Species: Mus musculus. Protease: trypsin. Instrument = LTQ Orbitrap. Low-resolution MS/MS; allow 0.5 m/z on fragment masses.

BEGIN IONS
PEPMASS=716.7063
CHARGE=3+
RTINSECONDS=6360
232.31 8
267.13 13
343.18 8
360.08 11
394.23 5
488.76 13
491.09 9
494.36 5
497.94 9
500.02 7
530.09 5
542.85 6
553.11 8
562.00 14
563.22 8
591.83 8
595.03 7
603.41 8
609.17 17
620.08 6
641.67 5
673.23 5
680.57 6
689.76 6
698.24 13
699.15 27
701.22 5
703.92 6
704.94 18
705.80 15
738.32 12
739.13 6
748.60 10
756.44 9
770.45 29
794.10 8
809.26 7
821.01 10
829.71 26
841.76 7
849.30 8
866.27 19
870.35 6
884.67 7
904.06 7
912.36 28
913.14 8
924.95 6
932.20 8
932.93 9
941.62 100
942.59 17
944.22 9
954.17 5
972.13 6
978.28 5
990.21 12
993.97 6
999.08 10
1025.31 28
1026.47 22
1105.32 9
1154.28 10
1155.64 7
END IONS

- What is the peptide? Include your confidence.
  TPMGIILDALEQQEDNINK(+6.02)
P(correct): 0.99

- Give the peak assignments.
  m/z 267.13: y2
m/z 494.36: y4
m/z 497.94: y8(2+)
m/z 500.02: b5
m/z 562.00: y9(2+)
m/z 609.17: y5
m/z 641.67: b12(2+)
m/z 698.24: a7
m/z 738.32: y6
m/z 739.13: y6 iso1
m/z 770.45: b14(2+)
m/z 849.30: y7-17
m/z 866.27: y7
m/z 912.36: b9
m/z 941.62: b17(2+)
m/z 1025.31: b10
m/z 1026.47: b10 iso1
m/z 1154.28: b11